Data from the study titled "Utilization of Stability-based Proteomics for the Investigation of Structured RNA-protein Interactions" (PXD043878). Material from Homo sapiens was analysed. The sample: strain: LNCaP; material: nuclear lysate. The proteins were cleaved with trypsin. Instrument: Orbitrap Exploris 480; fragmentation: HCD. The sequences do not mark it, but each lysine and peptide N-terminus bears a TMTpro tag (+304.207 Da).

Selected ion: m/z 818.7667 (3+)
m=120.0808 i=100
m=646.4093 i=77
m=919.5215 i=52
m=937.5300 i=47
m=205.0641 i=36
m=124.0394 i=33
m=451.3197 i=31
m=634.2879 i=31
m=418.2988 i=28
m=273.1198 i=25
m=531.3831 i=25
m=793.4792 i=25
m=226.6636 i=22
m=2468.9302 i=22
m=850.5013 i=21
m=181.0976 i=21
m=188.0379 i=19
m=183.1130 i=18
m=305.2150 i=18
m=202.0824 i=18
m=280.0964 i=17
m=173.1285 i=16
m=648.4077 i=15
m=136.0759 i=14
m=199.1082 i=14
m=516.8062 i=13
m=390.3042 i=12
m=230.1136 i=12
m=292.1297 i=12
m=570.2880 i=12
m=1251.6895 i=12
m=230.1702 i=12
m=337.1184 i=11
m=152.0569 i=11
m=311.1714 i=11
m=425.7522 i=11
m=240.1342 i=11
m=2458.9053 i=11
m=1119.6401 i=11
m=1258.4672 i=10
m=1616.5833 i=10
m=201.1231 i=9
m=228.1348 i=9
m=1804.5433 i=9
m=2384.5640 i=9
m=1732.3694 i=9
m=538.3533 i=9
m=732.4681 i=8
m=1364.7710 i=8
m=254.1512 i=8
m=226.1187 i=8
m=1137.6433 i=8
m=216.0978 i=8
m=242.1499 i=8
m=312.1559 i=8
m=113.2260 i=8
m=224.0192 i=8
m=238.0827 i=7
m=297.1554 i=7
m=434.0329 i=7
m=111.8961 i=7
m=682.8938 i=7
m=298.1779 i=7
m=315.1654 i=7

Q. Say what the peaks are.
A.
280.0964 → y(2) +M[+15.9949]N
337.1184 → y(3) +G
634.2879 → y(6) +PTV
418.2988 → b(1) +L
531.3831 → b(2) +L
646.4093 → b(3) +D
793.4792 → b(4) +F
850.5013 → b(5) +G
937.5300 → b(6) +S
1137.6433 → b(8) +LS
1251.6895 → b(9) +N
1364.7710 → b(10) +L
216.0978 → y(2)-CH4SO
273.1198 → y(3)-CH4SO
570.2880 → y(6)-CH4SO
919.5215 → b(6)-H2O
1119.6401 → b(8)-H2O
390.3042 → a(1)
173.1285 → int(SL-CO)
181.0976 → int(PT-H2O)
183.1130 → int(SL-H2O)
199.1082 → int(PT)
201.1231 → int(SL)
202.0824 → int(SN)
205.0641 → int(GM[+15.9949])
226.1187 → int(QP)
228.1348 → int(NL)
230.1136 → int(TQ)
242.1499 → int(LQ)
292.1297 → int(FGS)
297.1554 → int(LSN-H2O)
298.1779 → int(PTV)
315.1654 → int(LSN)
120.0808 → Imm-F
305.2150 → cleaved tag

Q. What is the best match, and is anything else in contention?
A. LLDFGSLSNLQVTQPTVGM[+15.9949]N
Confidence: 0.99
Close rivals: none close

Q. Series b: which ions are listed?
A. b1, b2, b3, b4, b5, b6, b8, b9 and b10.